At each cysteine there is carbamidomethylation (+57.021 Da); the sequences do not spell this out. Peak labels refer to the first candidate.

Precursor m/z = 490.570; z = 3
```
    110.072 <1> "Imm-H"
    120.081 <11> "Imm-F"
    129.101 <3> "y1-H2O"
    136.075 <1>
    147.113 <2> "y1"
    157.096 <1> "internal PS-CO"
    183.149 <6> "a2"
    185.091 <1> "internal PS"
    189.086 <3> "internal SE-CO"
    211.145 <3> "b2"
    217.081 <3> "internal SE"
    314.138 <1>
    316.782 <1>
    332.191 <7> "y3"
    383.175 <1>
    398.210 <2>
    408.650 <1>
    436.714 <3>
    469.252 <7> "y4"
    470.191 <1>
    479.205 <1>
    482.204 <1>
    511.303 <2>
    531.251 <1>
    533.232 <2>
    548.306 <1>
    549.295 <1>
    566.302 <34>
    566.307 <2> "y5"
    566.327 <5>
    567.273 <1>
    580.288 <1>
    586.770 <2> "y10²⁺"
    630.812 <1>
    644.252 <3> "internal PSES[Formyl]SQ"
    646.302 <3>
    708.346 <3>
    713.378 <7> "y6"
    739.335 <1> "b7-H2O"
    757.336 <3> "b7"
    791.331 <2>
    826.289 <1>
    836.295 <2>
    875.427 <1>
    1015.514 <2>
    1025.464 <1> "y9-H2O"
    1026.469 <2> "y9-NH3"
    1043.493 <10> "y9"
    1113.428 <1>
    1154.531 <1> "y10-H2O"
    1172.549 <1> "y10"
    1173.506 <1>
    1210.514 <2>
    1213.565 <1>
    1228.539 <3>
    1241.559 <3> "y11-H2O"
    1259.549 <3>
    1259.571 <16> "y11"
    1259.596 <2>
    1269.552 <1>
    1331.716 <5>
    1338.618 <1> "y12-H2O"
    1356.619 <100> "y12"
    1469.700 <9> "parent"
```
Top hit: LPSES[Formyl]SQFPHGQK (45%) / LPSESS[Formyl]QFPHGQK (45%)
Same sequence; the site is what is uncertain.

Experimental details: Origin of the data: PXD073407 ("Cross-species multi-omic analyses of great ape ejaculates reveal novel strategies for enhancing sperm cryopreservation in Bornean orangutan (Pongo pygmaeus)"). The study covers Pan troglodytes and Pongo pygmaeus. The sample: material: seminal plasma. Proteolysis was carried out with trypsin. Source instrument: Orbitrap Fusion.